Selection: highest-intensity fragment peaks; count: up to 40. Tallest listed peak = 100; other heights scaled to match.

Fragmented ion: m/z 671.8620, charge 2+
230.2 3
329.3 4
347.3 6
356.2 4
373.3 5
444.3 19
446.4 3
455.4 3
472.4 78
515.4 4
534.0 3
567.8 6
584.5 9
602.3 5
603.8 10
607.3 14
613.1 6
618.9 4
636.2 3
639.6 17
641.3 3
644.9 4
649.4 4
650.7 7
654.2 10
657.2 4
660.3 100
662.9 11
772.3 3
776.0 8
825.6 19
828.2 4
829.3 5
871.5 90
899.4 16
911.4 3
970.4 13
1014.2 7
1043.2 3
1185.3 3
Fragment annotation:
y3 373.3
y4 472.4
y8 828.2
y9 899.4
b1 329.3
b2 444.3
b3 515.4
b4 602.3
b7 871.5
b8 970.4
y3-NH3 356.2
y4-NH3 455.4
b4-H2O 584.5
b5-H2O 641.3
prec-H2O++ 662.9
Likeliest peptide: (+229.16)-VDASGPDVPTR (99%)
Calculated monoisotopic mass: 1341.7091 Da; Error: +0.2 ppm; Explained intensity: 51%; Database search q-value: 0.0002; Protein match: Glypican-2 (GPC2, Q8N158); Taxon: Homo sapiens; Measured neutral mass: 1341.709 Da; Order not shown by the fragments: G5-D7, P9-R11

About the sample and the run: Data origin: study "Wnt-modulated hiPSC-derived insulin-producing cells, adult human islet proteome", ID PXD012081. Source species: Homo sapiens. The sample: run type: fraction series; material: hiPSC-derived pancreatic endocrine cells and adult pancreatic islets (mixed in TMT pool); extract: basic pH reversed-phase peptide fraction. Protein digestion was performed with trypsin. Tandem mass spectra were obtained on Orbitrap Fusion by means of CID fragmentation. Fragment m/z values are accurate only to about 0.5.